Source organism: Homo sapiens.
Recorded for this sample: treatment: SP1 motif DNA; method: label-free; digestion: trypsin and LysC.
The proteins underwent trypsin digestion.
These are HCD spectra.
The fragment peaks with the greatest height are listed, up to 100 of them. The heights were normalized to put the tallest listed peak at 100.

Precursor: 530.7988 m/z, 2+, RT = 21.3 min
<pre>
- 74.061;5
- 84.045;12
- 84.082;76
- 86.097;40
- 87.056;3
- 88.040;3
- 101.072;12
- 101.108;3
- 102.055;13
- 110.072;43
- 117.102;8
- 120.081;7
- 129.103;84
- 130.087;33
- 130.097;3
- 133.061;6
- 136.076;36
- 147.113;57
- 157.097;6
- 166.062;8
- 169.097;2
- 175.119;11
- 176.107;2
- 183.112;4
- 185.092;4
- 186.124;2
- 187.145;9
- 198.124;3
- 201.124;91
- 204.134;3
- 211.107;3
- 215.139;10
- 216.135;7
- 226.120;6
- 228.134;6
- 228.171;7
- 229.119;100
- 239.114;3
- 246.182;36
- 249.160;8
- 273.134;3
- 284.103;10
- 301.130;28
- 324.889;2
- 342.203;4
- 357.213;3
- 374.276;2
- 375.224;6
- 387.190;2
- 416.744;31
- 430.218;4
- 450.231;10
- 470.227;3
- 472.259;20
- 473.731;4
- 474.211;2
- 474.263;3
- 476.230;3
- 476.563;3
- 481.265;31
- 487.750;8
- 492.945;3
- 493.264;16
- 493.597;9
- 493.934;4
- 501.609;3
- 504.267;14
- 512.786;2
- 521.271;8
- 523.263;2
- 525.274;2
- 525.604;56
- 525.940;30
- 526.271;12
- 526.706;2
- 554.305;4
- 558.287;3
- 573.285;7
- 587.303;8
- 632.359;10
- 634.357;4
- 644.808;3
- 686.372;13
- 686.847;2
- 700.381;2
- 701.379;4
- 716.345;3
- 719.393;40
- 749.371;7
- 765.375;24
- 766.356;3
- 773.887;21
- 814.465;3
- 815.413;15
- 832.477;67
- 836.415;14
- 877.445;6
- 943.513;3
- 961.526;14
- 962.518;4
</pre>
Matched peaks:
147.113,y1
246.182,y2
375.224,y3
504.267,y4
632.359,y5
719.393,y6
832.477,y7
416.744,y7++
961.526,y8
481.265,y8++
229.119,b2
342.203,b3
686.372,b6
815.413,b7
129.103,y1-H2O
130.087,y1-NH3
228.171,y2-H2O
357.213,y3-H2O
701.379,y6-H2O
814.465,y7-H2O
943.513,y8-H2O
472.259,y8-H2O++
211.107,b2-H2O
201.124,a2
198.124,int(SK-H2O)
216.135,int(SK)
387.190,int(KEE)
84.045,Imm-E-H2O
84.082,Imm-K-NH3
86.097,Imm-L/I
101.108,Imm-K
102.055,Imm-E
Sequence: VELSKEEVK
Assignment confidence: high, 99%
Chemical formula: C46H81N11O17
Error: +1.7 ppm
Explained intensity: 60%
Backbone bonds with an ion: 8 of 8
Species: Homo sapiens
Measured neutral mass: 1059.583 Da
Order not shown by the fragments: none